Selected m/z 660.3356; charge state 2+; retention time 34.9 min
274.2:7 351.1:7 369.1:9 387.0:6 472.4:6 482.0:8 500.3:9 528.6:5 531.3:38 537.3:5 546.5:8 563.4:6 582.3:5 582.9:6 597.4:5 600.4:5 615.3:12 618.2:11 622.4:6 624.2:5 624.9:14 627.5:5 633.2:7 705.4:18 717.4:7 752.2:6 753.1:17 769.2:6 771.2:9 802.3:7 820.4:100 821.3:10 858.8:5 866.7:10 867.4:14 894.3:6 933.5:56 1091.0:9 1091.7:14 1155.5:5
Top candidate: IDGTIDSSPC(+71.04)LK (70%)
Marked peaks:
| m/z | ion |
|---|---|
| 531.3 | y4 |
| 618.2 | y5 |
| 705.4 | y6 |
| 820.4 | y7 |
| 933.5 | y8 |
| 1091.7 | y10 |
| 546.5 | y10²⁺ |
| 387.0 | b4 |
| 500.3 | b5 |
| 615.3 | b6 |
| 600.4 | y5-H2O |
| 802.3 | y7-H2O |
| 369.1 | b4-H2O |
| 597.4 | b6-H2O |
| 771.2 | b8-H2O |
| 1155.5 | b11-H2O |
| 472.4 | a5 |
| 821.3 | y7 13C |

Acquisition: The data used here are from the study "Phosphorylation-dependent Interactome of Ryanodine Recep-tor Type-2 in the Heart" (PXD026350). Organism: Mus musculus. Digestion protease: trypsin. Fragmentation by CID; spectra measured on LTQ Orbitrap Discovery. MS2 resolution: low (0.5 m/z tolerance).